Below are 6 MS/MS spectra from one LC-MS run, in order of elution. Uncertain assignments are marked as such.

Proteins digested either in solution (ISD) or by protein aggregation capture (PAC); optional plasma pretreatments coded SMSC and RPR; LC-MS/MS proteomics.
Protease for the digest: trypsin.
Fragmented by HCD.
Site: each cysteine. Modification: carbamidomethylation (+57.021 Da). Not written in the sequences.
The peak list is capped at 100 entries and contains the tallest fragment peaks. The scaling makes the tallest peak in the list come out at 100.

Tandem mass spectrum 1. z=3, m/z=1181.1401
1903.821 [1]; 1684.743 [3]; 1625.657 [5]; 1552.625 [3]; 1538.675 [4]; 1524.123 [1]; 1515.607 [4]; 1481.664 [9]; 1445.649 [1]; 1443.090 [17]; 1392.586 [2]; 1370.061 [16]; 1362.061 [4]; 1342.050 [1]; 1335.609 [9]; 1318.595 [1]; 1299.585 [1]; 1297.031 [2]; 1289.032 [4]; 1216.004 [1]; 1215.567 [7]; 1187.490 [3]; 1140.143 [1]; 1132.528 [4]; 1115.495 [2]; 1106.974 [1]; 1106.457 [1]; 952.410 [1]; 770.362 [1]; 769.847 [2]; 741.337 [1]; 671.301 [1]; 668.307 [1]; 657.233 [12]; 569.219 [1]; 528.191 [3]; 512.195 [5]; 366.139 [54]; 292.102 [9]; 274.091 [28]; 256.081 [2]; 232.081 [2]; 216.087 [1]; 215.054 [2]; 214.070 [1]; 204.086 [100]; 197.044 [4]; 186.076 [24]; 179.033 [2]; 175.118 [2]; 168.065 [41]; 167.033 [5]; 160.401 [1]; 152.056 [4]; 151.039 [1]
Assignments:
mz,ion
204.086,oxonium HexNAc
366.139,oxonium HexHexNAc
168.065,oxonium HexNAc-2H2O
274.091,oxonium NeuAc-H2O
186.076,oxonium HexNAc-H2O
657.233,oxonium HexHexNAcNeuAc
1335.609,Y1
1481.664,Y1+Fuc
292.102,oxonium NeuAc
512.195,oxonium HexHexNAcFuc
1538.675,Y2
1132.528,Y0
1684.743,Y2+Fuc
528.191,oxonium Hex2HexNAc
769.847,Y2^2
175.118,y1
671.301,y5
668.307,Y1^2
741.337,Y1+Fuc^2
770.362,y6
Interpretation: NFTVACQHR plus an N-glycan near 2409 Da; its composition is open [90%]

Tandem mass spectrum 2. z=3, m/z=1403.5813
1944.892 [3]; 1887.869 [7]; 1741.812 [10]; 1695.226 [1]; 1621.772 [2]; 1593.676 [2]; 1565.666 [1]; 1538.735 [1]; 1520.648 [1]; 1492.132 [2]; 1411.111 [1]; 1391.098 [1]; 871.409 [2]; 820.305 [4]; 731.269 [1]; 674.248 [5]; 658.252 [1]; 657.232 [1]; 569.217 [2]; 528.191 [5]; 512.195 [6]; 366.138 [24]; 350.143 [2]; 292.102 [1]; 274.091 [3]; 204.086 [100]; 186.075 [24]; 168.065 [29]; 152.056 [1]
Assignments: nothing assigned
Interpretation: none found

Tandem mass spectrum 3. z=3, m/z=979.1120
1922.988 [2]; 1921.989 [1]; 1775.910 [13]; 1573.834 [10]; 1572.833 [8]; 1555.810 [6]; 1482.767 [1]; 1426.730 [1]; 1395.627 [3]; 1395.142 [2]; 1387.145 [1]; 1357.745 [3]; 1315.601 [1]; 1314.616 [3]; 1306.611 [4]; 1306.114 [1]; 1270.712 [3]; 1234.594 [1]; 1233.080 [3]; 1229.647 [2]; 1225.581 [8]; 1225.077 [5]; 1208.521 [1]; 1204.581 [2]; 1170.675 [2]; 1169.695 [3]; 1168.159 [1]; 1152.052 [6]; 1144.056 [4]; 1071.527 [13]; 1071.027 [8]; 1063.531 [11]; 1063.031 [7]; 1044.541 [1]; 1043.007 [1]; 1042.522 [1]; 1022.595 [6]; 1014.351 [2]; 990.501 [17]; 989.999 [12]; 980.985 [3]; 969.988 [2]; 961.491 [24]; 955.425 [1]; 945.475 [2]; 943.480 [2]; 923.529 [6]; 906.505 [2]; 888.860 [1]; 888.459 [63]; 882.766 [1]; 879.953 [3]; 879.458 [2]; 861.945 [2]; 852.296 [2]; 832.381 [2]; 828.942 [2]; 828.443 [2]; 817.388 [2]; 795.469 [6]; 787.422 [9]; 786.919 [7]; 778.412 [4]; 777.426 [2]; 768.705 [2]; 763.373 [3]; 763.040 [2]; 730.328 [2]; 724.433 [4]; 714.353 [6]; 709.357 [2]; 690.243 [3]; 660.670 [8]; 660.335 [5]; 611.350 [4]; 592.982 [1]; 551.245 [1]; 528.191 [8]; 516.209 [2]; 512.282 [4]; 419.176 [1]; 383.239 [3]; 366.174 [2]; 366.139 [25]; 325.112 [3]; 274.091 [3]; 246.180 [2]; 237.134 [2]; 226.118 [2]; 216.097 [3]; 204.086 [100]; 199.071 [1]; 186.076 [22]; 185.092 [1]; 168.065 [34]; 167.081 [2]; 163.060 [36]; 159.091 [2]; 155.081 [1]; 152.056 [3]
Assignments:
mz,ion
204.086,oxonium HexNAc
888.459,Y1^2
168.065,oxonium HexNAc-2H2O
366.139,oxonium HexHexNAc
961.491,Y1+Fuc^2
186.076,oxonium HexNAc-H2O
990.501,Y2^2 iso1
1071.527,Y3^2 iso1
1775.910,Y1
989.999,Y2^2
1063.531,Y2+Fuc^2 iso1
1573.834,Y0 iso1
787.422,Y0^2 iso1
1572.833,Y0
1071.027,Y3^2
660.670,Y2^3 iso1
528.191,oxonium Hex2HexNAc
786.919,Y0^2
1063.031,Y2+Fuc^2
923.529,y8
795.469,y7
1022.595,y9
714.353,Y3^3
1152.052,Y4^2
660.335,Y2^3
724.433,y6
611.350,y5
512.282,y4
1357.745,y12
383.239,y3
1233.080,Y5^2
216.097,b2
1270.712,y11
237.134,int. HV
366.174,int. VEH
906.505,y8-17
832.381,b8-17
246.180,y2
199.071,b2-17
1044.541,b10-17
1426.730,b13
551.245,b5
Interpretation: TN(HexNAc2Hex5Fuc1)STFVQALVEHVK [90%]
Monoisotopic mass: 2934.3115 Da

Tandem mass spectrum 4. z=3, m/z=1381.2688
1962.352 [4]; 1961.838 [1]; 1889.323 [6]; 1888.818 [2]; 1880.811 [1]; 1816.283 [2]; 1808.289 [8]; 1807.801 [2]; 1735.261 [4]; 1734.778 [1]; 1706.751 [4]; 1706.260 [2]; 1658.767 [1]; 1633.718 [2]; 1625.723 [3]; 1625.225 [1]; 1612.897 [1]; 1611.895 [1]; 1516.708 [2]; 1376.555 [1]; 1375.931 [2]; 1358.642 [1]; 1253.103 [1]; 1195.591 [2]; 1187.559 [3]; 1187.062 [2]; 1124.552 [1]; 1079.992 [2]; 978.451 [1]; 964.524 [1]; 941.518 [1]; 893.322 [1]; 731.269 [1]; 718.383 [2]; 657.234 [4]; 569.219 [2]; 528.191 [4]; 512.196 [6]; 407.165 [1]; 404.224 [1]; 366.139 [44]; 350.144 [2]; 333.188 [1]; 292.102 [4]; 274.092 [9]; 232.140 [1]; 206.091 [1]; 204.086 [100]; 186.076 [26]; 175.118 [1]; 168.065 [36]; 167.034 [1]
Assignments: nothing assigned
Interpretation: no confident match

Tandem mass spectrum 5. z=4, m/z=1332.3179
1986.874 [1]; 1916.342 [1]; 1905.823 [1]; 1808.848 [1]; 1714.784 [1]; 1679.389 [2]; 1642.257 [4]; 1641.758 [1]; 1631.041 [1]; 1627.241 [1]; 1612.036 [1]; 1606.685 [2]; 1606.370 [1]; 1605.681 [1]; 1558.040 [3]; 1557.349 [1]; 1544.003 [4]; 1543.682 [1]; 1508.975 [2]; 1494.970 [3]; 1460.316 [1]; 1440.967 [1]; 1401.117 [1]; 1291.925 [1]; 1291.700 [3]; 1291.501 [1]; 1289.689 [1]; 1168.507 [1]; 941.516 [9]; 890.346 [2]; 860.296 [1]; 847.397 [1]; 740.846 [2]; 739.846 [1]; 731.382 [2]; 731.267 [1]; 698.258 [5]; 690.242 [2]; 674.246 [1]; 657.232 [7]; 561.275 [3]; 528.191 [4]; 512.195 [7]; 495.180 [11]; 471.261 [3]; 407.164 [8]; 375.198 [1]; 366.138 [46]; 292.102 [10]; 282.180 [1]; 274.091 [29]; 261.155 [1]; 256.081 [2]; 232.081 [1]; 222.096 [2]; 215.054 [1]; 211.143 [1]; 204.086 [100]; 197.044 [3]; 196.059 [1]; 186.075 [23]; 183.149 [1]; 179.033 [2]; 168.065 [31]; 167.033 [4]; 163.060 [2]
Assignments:
mz,ion
204.086,oxonium HexNAc
366.138,oxonium HexHexNAc
168.065,oxonium HexNAc-2H2O
274.091,oxonium NeuAc-H2O
186.075,oxonium HexNAc-H2O
292.102,oxonium NeuAc
941.516,y9
657.232,oxonium HexHexNAcNeuAc
528.191,oxonium Hex2HexNAc
1642.257,Y1^2
561.275,y5
471.261,y9^2
890.346,b7
731.382,y7
1606.685,b13-18 iso1
183.149,int. PI-28
1605.681,b13-18
1986.874,Y5^2
261.155,y3
282.180,int. PIA
375.198,y4
211.143,int. PI
Interpretation: MHYDQSQPPYYNVTAMNVPIAVWNGGK carrying about 2246 Da of N-glycan of unsettled composition [90%]

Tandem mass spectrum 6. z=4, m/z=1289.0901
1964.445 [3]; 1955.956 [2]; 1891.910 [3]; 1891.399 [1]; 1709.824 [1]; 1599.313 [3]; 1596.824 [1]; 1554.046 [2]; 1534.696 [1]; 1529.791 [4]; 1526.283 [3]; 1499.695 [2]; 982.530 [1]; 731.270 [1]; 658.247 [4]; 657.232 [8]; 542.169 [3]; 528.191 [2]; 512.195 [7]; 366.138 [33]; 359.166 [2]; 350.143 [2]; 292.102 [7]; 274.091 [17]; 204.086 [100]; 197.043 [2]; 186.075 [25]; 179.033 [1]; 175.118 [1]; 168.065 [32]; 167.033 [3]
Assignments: nothing assigned
Interpretation: none found